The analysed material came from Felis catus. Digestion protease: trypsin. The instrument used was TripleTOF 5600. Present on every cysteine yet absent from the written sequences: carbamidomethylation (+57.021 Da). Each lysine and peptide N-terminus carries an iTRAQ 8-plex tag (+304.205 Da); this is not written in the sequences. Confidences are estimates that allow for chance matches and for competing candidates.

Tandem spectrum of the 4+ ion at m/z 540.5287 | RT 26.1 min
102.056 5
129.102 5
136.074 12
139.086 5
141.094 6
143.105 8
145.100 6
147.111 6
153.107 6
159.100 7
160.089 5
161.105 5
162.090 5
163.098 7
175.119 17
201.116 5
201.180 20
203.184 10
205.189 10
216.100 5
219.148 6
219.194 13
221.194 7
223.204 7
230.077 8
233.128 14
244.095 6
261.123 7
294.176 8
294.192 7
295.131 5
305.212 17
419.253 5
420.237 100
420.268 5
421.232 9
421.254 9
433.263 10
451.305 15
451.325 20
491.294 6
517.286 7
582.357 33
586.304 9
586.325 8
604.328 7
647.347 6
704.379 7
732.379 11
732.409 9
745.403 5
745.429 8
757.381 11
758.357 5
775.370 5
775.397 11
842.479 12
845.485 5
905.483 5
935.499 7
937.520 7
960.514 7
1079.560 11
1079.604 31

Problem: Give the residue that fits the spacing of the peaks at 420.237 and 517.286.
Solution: The gap equals 97.049 and corresponds to proline (P), which has a residue mass of 97.053.

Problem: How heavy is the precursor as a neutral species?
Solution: By the relation M = (m/z − 1.00728) × 4, M is 2158.086 Da.

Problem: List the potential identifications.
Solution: DPSQIDNNEPYMK
Chance of being right: 0.99
Alternatives: n/a

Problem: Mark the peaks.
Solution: 102.056 -> imm(E), 136.074 -> imm(Y), 305.212 -> intact tag, 420.237 -> b1, 451.325 -> y1, 517.286 -> b2, 582.357 -> y2, 586.304 -> b3-H2O, 604.328 -> b3, 732.379 -> b4, 745.429 -> y3, 842.479 -> y4